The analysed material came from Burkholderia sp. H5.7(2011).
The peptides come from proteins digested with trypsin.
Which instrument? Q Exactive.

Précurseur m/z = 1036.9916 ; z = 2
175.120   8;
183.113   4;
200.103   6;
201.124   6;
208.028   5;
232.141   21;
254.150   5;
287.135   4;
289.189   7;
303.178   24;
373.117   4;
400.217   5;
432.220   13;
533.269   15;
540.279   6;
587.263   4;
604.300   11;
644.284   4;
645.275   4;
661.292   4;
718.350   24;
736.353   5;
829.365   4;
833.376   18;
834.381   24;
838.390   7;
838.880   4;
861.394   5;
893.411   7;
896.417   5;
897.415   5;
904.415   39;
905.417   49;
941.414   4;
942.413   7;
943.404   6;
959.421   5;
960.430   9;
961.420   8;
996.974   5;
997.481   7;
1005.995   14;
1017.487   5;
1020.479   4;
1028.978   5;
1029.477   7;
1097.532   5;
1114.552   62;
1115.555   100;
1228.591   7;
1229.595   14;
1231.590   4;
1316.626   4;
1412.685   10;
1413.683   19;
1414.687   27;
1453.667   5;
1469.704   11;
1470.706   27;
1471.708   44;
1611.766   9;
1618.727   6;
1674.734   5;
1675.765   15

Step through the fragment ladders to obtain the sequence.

With m/z 1036.9916 and charge 2+, the precursor has a neutral mass of 2071.969 Da.

Reading the y ions from the C-terminus, with water plus a proton (19.018) as the start:
y1 175.120: +156.102 = R
y2 232.141: +57.021 = G
y3 303.178: +71.037 = A
y4 432.220: +129.042 = E
y5 533.269: +101.049 = T
y6 604.300: +71.031 = A
y7 718.350: +114.050 = N
y8 833.376: +115.026 = D
y9 904.415: +71.039 = A
y10 1017.487: +113.072 = L/I
y11 1114.552: +97.065 = P
y12 1228.591: +114.039 = N
y14 1412.685: +184.094 = possibly P + S (order not shown)
y15 1469.704: +57.019 = G
MH+ - last y ion: 603.27 = a stretch of undetermined residues

b-ion ladder, read starting at the N-terminus, from a single proton (1.007):
b2 201.124: +200.117 = possibly L/I + S, or T + V (order not shown)
b4 400.217: +199.093 = possibly A + Q (order not shown)
b(n) 661.292: +261.075 = possibly C(+57.02) + T, or M(+15.99) + N (order not shown)
b(n) 959.421: +298.129 = a stretch of undetermined residues

Between the cleavages of b 400.217 and y 1469.704, by the precursor mass: 204.06 = possibly G + M(+15.99) (order not shown)

Result: <200.117><199.093><204.06>G<184.094>NPLADNATEAGR, incomplete where a mass is shown. I and L are not distinguished.

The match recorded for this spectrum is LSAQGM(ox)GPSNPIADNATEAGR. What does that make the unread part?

200.117 = LS (calculated 200.116)
199.093 = AQ (calculated 199.096)
204.06 = GM(ox) (calculated 204.057)
184.094 = PS (calculated 184.085)
Its calculated mass is 2071.959 Da, and the precursor gives 2071.969.

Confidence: 99%
Assignments:
175.120,y1
183.113,b2-H2O
201.124,b2
232.141,y2
254.150,b3-H2O
287.135,int. SAQ
303.178,y3
400.217,b4
432.220,y4
533.269,y5
540.279,b6-CH4SO
604.300,y6
661.292,b7
718.350,y7
833.376,y8
904.415,y9
941.414,b10-H2O
942.413,b10-NH3
959.421,b10
1017.487,y10
1097.532,y11-NH3
1114.552,y11
1228.591,y12
1412.685,y14
1469.704,y15